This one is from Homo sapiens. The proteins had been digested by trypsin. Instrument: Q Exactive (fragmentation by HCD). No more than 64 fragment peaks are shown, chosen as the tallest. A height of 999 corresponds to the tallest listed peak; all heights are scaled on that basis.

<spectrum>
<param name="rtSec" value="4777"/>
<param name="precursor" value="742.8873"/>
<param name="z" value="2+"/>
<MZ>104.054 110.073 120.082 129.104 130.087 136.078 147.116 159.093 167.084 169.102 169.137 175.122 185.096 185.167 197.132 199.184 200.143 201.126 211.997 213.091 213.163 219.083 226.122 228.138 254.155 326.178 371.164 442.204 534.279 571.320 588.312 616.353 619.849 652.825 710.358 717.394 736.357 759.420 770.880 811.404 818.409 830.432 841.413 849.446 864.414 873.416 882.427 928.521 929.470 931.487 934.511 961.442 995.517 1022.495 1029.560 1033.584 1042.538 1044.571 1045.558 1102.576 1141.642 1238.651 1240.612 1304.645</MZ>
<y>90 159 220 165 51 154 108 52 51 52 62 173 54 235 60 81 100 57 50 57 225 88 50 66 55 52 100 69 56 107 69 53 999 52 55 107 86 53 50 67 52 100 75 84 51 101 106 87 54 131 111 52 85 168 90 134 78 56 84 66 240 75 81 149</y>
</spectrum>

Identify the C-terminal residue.
R (arginine).

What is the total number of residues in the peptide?
The peptide has 13 residues.

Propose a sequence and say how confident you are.
* DMPPLTLEGIQDR (0.99)

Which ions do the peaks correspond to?
104.054 immonium M
175.122 y1
219.083 a2
571.320 y10 2+
588.312 y5
619.849 y11 2+
830.432 y7
931.487 y8
1044.571 y9
1141.642 y10
1238.651 y11

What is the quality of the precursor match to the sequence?
The error is +17.5 ppm relative to the theoretical m/z of 742.8743.

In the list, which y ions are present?
y1, y5, y7, y8, y9, y10 and y11.

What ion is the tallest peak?
The peak at m/z 619.849 belongs to y11 2+, i.e. the last 11 residues (PPLTLEGIQDR), charge 2+.